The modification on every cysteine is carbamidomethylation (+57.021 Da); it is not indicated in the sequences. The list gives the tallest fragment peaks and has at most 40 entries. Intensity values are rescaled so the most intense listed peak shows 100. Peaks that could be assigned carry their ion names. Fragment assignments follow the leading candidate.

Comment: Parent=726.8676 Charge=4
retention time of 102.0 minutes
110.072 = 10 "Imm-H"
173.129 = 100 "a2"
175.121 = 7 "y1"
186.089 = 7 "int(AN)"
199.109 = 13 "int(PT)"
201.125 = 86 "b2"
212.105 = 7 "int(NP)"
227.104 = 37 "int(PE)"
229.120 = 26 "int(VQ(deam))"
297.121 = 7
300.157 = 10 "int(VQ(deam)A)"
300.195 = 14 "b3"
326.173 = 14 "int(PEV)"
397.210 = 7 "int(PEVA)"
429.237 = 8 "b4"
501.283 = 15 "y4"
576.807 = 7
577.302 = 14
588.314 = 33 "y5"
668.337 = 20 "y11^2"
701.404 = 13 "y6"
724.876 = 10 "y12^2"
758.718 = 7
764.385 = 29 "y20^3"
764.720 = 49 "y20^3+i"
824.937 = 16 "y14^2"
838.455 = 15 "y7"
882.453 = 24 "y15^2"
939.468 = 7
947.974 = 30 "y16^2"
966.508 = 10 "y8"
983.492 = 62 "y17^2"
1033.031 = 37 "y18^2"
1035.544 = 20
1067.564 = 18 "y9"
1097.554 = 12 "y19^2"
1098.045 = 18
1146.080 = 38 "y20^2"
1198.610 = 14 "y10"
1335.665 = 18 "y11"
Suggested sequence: SLVQ(deam)ANPEVAMDSIIHMTQHISPTQR
Certainty: moderate
Runners-up: SLVQAN(deam)PEVAMDSIIHMTQHISPTQR, very weak; SLVQANPEVAMDSIIHMTQHISPTQR at M+1, very weak
Protein: Acetyl-CoA carboxylase 1 (ACACA, Q13085)
Protein positions: 2306-2331

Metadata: The sample was sourced from Homo sapiens. Experimental condition: material: RNA pull-down eluate; treatment: bait: biotinylated sense HILPS RNA. Proteins were cut into peptides with trypsin. Peptides were fragmented with HCD and the spectra were recorded on Q Exactive.